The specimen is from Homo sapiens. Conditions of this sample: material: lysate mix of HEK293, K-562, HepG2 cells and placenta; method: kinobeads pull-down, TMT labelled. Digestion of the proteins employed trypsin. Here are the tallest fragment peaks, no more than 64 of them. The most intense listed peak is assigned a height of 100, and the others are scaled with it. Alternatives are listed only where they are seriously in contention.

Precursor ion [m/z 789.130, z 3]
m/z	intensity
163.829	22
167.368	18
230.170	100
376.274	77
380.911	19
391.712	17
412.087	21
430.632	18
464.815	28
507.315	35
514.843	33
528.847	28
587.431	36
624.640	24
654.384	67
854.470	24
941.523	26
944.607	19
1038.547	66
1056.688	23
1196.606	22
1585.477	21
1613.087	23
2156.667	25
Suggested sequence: [TMT6plex]-K[TMT6plex]VIEQLGTPSAEFMK[TMT6plex], probability 99%
Modified residues: a TMT 6/10/11-plex tag on the N-terminus, a TMT 6/10/11-plex tag on K1 and a TMT 6/10/11-plex tag on K15; Monoisotopic mass: 2364.3695 Da; Matched intensity: 64%; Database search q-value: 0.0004; Order not shown by the fragments: V2-E4, G7-T8, P9-S10, A11-E12
Fragment annotation:
163.829	22	n/a
167.368	18	n/a
230.170	100	intact tag
376.274	77	y1
380.911	19	n/a
391.712	17	n/a
412.087	21	n/a
430.632	18	n/a
464.815	28	b4++
507.315	35	y2
514.843	33	n/a
528.847	28	b5++
587.431	36	b1
624.640	24	n/a
654.384	67	y3
854.470	24	y5
941.523	26	n/a
944.607	19	n/a
1038.547	66	y7
1056.688	23	b5
1196.606	22	y9
1585.477	21	n/a
1613.087	23	n/a
2156.667	25	n/a